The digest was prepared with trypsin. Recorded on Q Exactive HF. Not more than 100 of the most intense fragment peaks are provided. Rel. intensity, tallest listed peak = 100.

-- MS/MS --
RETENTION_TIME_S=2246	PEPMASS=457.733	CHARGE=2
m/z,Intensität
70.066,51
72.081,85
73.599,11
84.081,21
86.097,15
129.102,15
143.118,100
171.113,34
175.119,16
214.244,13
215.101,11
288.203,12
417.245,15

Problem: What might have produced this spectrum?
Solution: {"AVDPDELR": 0.95}

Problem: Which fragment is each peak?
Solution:
a2	143.12
Imm-V	72.08
Imm-P	70.07
b2	171.11
y1	175.12
Imm-L/I	86.10
y3	417.25
y2	288.20
int(VD)	215.10

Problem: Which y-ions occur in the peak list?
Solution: y1, y2 and y3.

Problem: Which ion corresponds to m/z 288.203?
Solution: For m/z 288.203, the assignment is y2: the last 2 residues (LR), charge 1+.